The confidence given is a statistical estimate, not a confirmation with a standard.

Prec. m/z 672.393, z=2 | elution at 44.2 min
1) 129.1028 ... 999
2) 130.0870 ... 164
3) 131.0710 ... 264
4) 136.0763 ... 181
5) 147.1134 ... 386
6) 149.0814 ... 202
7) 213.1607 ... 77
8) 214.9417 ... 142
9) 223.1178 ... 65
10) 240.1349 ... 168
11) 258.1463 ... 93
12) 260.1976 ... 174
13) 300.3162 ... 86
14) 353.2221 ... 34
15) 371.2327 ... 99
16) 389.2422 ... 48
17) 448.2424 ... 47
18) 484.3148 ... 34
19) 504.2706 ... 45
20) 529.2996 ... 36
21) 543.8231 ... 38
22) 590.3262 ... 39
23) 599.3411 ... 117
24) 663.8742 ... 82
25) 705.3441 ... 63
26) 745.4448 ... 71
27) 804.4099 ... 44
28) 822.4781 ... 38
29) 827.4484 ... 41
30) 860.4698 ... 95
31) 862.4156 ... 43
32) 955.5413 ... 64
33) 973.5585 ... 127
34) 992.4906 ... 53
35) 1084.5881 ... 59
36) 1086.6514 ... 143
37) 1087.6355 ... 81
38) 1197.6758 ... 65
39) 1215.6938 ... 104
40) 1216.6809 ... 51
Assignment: KELLDKLDELK
Assignment confidence: high
Lower-ranked matches: nothing close
Modified residues: none
Elemental formula: C60H106N14O20
Calculated monoisotopic mass: 1342.7708 Da
Intensity explained: 68%
Bond coverage: 9 of 10
From protein: 60S ribosomal protein L35, putative (PF3D7_1124900, Q8IIB4)
Species: Plasmodium falciparum
Peaks accounted for:
129.1028  y(1)-H2O
130.0870  y(1)-NH3
147.1134  y(1)
240.1349  b(2)-H2O
258.1463  b(2)
260.1976  y(2)
353.2221  b(3)-H2O
371.2327  b(3)
389.2422  y(3)
484.3148  b(4)
504.2706  y(4)
543.8231  y(9)^2+
590.3262  b(10)-H2O^2+
599.3411  b(5)
663.8742  prec-NH3^2+
745.4448  y(6)
860.4698  y(7)
955.5413  b(8)
973.5585  y(8)
1084.5881  b(9)
1086.6514  y(9)
1197.6758  b(10)
1215.6938  y(10)

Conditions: The sample material stems from Plasmodium falciparum 3D7. Sample conditions: strain: 3D7. Cleaved with trypsin. Which instrument and fragmentation? Q Exactive HF-X and HCD.